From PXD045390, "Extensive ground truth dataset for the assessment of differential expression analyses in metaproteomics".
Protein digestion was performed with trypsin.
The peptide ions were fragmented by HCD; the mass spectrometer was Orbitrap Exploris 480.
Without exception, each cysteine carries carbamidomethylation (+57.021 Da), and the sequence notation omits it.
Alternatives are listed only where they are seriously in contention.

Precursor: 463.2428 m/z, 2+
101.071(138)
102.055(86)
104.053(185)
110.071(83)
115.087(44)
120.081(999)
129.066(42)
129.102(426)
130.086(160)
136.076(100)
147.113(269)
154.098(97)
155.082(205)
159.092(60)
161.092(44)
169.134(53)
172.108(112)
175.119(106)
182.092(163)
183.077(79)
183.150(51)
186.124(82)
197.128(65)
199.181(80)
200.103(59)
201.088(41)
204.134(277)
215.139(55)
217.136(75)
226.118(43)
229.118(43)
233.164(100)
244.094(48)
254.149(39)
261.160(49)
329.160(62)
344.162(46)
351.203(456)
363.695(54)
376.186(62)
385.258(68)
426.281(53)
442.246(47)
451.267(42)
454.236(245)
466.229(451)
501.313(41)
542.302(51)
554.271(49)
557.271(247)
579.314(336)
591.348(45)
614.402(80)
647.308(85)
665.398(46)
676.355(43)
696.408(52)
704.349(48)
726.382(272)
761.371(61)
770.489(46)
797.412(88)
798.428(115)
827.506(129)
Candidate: QAFLDFGK [firm, 99%]
Modified residues: none
Chemical formula: C44H64N10O12
Mass error: +0.6 ppm
Intensity explained: 66%
Protein's organism: Rhizobium johnstonii
Observed mass: 924.471 Da
Peak assignments: y1 = 147.113 | y2 = 204.134 | y3 = 351.203 | y4 = 466.229 | y5 = 579.314 | y6 = 726.382 | y6++ = 363.695 | y7 = 797.412 | b2 = 200.103 | y1-H2O = 129.102 | y1-NH3 = 130.086 | y2-H2O = 186.124 | b2-H2O = 182.092 | b2-NH3 = 183.077 | b3-H2O = 329.160 | b4-H2O = 442.246 | b5-H2O = 557.271 | a1 = 101.071 | a2 = 172.108 | p-H2O++ = 454.236 | internal-LD = 229.118 | internal-FL-CO = 233.164 | internal-FL = 261.160 | internal-FLD = 376.186 | Imm-F = 120.081